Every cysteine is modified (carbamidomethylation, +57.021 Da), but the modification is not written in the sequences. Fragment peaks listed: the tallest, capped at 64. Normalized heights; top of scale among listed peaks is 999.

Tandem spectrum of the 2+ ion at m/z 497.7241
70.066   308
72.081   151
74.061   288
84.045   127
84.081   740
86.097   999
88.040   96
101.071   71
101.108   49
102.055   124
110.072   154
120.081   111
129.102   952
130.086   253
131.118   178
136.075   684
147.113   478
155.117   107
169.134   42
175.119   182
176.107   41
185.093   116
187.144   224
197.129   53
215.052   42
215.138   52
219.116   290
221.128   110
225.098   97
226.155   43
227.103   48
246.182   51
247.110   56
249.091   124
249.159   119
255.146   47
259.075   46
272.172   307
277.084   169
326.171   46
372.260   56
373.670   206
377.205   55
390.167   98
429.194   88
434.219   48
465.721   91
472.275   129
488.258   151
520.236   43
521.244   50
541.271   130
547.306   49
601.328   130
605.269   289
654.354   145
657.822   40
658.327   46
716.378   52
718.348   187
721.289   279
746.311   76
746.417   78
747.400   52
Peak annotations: 175.119 (y1), 272.172 (y2), 605.269 (y5), 718.348 (y6), 277.084 (b2), 390.167 (b3), 255.146 (y2-NH3), 541.271 (y5-CH4SO), 654.354 (y6-CH4SO), 259.075 (b2-H2O), 326.171 (b3-CH4SO), 249.091 (a2), 465.721 (precursor-CH4SO++), 70.066 (immonium P), 84.045 (immonium E-H2O), 86.097 (immonium L/I), 102.055 (immonium E)
Best candidate: M[Oxidation]ELGM[Oxidation]EPR - fairly high
PTMs: oxidation on M1 and oxidation on M5; Elemental formula: C39H67N11O15S2; Calculated monoisotopic mass: 993.4260 Da; Precursor mass error: +7.7 ppm; Cleavages seen: 4 of 7; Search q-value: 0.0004; Protein: proteasome endopeptidase complex (100120560, A0A7M7LLJ9); Taxon: Nasonia vitripennis; Precursor neutral mass: 993.434 Da; Order taken from the database: M1-E2, G4-E6

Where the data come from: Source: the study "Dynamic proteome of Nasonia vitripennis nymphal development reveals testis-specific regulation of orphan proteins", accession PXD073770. Sample source (organism): Nasonia vitripennis. Peptides were produced with trypsin as the protease. Measured on Q Exactive HF.